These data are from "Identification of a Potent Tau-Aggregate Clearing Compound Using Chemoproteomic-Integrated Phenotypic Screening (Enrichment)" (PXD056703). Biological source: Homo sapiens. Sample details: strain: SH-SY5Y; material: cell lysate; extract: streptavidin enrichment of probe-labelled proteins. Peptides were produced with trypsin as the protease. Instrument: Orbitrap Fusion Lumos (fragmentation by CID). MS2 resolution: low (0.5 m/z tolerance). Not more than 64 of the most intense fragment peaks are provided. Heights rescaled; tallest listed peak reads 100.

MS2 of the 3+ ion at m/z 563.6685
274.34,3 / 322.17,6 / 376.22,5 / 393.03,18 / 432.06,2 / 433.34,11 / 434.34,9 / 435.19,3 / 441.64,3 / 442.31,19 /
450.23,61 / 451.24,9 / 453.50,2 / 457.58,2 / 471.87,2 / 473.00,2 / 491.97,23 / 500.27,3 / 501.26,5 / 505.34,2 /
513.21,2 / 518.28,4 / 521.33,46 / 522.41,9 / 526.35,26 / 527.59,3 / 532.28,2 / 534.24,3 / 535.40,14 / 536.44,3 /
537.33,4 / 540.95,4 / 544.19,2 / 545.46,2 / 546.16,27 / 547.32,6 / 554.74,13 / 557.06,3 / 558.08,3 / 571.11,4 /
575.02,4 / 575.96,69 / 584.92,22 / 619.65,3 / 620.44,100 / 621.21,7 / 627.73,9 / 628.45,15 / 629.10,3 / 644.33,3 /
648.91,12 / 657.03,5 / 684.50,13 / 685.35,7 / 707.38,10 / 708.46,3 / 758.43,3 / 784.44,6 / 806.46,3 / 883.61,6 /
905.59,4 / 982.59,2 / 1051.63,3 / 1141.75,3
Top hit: [TMT6plex]-DLNIVVVSVAGAFR (confident, 99%)
Modifications: a TMT 6/10/11-plex tag on the N-terminus
Calculated mass: 1687.9824 Da
Error: +0.8 ppm
Matched intensity: 72%
Bonds covered: 8 of 13
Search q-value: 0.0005
Measured neutral mass: 1687.984 Da
Stretches of unproven order: D1-V5, F13-R14
Labelled peaks: y2 322.17, y4 450.23, y5 521.33, y7 707.38, y8 806.46, y9 905.59, y9^2+ 453.50, b5 784.44, b6 883.61, b6^2+ 442.31, b7 982.59, b7^2+ 491.97, b8^2+ 535.40, b9^2+ 584.92, b11^2+ 648.91, b12^2+ 684.50, y3-NH3 376.22, b8-H2O 1051.63, b8-H2O^2+ 526.35, b9-H2O^2+ 575.96, y3 or b5^2+ 393.03, b10^2+ or y6 620.44, y4 isotope 451.24, y5 isotope 522.41, y7 isotope 708.46